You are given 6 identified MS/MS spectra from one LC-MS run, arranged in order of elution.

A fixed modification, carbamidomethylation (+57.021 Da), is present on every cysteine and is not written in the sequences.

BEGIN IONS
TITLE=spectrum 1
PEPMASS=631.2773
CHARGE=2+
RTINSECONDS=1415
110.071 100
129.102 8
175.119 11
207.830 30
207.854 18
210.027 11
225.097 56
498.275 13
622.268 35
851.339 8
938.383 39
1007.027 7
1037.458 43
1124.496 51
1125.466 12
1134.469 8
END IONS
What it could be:
* HSVSSAEEMER: 90%
Peak annotations: 110.071 Imm-H, 175.119 y1, 225.097 b2, 622.268 p-H2O²⁺, 938.383 y8, 1037.458 y9, 1124.496 y10

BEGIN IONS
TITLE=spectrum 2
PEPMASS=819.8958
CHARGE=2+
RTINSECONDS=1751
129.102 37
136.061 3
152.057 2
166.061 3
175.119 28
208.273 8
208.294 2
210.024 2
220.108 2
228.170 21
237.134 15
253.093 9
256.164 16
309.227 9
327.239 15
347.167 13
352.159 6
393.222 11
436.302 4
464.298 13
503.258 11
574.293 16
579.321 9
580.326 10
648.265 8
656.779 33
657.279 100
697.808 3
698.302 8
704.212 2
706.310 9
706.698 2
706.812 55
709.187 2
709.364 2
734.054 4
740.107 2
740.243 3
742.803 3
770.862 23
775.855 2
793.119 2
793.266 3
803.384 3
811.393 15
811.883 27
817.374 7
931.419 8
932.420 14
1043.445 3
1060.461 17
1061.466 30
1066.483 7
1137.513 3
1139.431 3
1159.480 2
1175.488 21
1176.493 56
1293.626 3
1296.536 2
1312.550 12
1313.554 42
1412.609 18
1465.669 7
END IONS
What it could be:
* VKVHDENNEAGVGDR: 99%
Peak annotations: 175.119 y1, 228.170 b2, 309.227 b3-H2O, 327.239 b3, 347.167 y3, 352.159 int VHD, 436.302 a4, 464.298 b4, 503.258 y5, 574.293 y6, 579.321 b5, 648.265 y12-NH3²⁺, 656.779 y12²⁺, 706.310 y13²⁺, 817.374 y8, 931.419 y9, 1043.445 y10-NH3, 1060.461 y10, 1175.488 y11, 1312.550 y12

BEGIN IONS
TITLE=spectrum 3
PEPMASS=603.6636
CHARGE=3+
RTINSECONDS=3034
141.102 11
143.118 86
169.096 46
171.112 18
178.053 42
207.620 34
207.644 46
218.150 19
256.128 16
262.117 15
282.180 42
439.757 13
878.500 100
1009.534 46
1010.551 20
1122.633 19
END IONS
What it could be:
* GLFNSPAIMPAHILEAK: 90%
Peak annotations: 141.102 int PA-CO, 143.118 a2, 169.096 int PA, 171.112 b2, 218.150 y2, 256.128 int SPA, 262.117 int FN, 282.180 int PAI, 439.757 y8²⁺, 878.500 y8, 1009.534 y9, 1122.633 y10

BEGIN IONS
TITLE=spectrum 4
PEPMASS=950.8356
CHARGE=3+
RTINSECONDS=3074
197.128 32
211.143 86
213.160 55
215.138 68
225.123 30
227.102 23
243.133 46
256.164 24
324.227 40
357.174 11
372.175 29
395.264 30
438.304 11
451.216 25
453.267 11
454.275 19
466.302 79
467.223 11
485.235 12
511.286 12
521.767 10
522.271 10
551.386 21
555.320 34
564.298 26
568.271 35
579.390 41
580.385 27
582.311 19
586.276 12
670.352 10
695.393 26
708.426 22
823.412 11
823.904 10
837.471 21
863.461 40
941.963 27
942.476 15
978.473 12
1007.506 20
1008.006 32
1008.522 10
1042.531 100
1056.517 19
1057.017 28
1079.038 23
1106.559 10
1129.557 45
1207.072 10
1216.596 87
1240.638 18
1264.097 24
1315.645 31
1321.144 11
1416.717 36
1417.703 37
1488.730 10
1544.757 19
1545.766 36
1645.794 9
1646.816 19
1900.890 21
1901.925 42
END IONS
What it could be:
* ELEPLIAALPSATGATVSSPQFDTHAVK: 99%
Peak annotations: 211.143 int PL, 215.138 a2, 225.123 b2-H2O, 227.102 int EP, 243.133 b2, 256.164 int IAA, 324.227 int PLI, 357.174 int PSAT, 372.175 b3, 395.264 int PLIA, 451.216 b4-H2O, 453.267 int LEPL, 454.275 y4, 466.302 int PLIAA, 485.235 int PSATGA, 521.767 y9²⁺, 522.271 y9²⁺ 13C, 555.320 y5, 564.298 b5-H2O, 582.311 b5, 670.352 y6, 695.393 b6, 823.412 y16²⁺, 837.471 b8, 941.963 y19-H2O²⁺, 942.476 y19-NH3²⁺, 1007.506 y20²⁺, 1008.006 y20²⁺ 13C, 1042.531 y9, 1129.557 y10, 1216.596 y11, 1315.645 y12, 1416.717 y13, 1544.757 y15, 1545.766 y15 13C, 1645.794 y16

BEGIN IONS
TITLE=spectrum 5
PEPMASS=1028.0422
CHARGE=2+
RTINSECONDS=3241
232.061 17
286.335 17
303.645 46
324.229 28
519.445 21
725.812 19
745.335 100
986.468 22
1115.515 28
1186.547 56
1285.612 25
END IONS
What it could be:
* EFAPIIVVAEGALPEGGEEK: 90%
Peak annotations: 745.335 y7, 986.468 y10, 1115.515 y11, 1186.547 y12, 1285.612 y13

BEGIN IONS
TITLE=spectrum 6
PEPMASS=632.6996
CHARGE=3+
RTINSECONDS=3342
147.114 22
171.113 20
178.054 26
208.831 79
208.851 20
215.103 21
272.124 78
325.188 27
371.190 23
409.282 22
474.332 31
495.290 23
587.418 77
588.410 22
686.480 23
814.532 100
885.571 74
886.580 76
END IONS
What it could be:
* VDGVVAANDGLAGAVITILK: 90%
Peak annotations: 147.114 y1, 171.113 int VA, 215.103 b2, 272.124 b3, 371.190 b4, 474.332 y4, 587.418 y5, 686.480 y6, 814.532 y8, 885.571 y9, 886.580 y9 13C

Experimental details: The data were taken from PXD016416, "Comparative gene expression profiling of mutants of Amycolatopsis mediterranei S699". The sample derives from Amycolatopsis mediterranei S699. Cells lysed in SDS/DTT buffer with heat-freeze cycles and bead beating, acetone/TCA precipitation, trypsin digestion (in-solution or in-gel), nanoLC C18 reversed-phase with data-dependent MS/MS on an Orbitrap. Experimental condition: material: cells. The digestion used trypsin. The peptides were measured on Q Exactive.